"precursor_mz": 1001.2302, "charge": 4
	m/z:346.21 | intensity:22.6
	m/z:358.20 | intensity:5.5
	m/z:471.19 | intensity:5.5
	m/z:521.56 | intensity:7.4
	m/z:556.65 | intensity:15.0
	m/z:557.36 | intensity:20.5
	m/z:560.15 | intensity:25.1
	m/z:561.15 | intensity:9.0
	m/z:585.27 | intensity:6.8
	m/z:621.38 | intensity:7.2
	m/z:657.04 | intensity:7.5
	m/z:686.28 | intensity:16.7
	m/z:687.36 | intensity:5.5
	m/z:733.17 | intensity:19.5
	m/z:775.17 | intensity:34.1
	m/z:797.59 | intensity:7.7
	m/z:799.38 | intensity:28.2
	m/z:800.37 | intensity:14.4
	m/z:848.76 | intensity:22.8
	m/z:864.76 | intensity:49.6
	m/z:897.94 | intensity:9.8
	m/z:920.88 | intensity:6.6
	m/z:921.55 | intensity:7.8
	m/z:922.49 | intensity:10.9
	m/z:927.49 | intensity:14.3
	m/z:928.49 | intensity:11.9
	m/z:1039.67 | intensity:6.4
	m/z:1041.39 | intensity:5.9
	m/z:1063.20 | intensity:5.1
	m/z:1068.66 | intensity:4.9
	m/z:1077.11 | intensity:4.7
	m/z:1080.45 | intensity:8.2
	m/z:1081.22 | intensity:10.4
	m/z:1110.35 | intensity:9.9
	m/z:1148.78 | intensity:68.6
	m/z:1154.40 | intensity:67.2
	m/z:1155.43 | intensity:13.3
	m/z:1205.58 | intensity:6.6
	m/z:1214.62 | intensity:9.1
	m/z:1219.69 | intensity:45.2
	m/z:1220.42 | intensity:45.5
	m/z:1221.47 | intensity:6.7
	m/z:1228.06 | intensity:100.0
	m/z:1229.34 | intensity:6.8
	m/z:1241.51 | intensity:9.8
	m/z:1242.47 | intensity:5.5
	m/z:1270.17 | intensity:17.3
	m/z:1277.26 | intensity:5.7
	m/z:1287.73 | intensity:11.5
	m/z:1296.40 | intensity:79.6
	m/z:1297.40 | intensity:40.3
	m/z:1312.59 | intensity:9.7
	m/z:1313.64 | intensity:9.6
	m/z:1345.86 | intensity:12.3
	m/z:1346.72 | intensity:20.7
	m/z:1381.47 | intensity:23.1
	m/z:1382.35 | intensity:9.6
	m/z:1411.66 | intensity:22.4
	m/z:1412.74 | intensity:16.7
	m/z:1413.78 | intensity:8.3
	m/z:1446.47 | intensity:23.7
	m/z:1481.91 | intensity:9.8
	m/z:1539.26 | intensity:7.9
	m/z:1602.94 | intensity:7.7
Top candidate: [+229.1629]-QLNTIQNAEAVHFFC[+57.0215]NYEESRGNYLVDVDGNR - 99%
Modified residues: a TMT 6/10/11-plex tag on the N-terminus and carbamidomethylation on C15
Chemical formula: C170[13C]4H262N49[15N]O57S
Precursor mass error: -1.2 ppm
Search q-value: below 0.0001
From protein: 4-aminobutyrate aminotransferase, mitochondrial (Abat, P61922)
Protein positions: 61-92
Species: Mus musculus
Measured neutral mass: 4000.892 Da
Order taken from the database: A8-E9, C15-D27, V28-D29, G30-R32
Fragment matches: 346.21 y3, 358.20 b1, 471.19 b2, 557.36 a3, 560.15 y5, 561.15 y5+i, 585.27 b3, 621.38 b9²⁺, 686.28 b4, 687.36 b4+i, 775.17 b12²⁺, 799.38 b5, 800.37 b5+i, 864.76 y21³⁺, 927.49 b6, 1041.39 b7, 1068.66 y27³⁺, 1080.45 y18²⁺, 1154.40 y19²⁺, 1219.69 b29³⁺, 1241.51 b9, 1242.47 b9+i, 1296.40 y21²⁺, 1312.59 b10, 1313.64 b10+i, 1345.86 y22²⁺, 1381.47 y23²⁺, 1411.66 b11, 1412.74 b11+i

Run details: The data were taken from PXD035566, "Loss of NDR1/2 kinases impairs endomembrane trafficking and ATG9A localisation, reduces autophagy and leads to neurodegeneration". Origin (species): Mus musculus. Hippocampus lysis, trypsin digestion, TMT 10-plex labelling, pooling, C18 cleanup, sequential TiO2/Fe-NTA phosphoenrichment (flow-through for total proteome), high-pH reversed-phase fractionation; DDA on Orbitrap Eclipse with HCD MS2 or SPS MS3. Sample details: strain: C57BL/6J background; material: hippocampus; time: postnatal day 20; extract: total proteome (phospho-enrichment flow-through), high-pH reversed-phase fraction; tmt mix: 5 control and 5 Ndr1/2 double knockout hippocampi; fraction: high-pH fraction 4. Digestion was done with trypsin. The mass spectrometer used was Orbitrap Eclipse, with CID as the fragmentation method. MS2 resolution: low (0.5 m/z tolerance).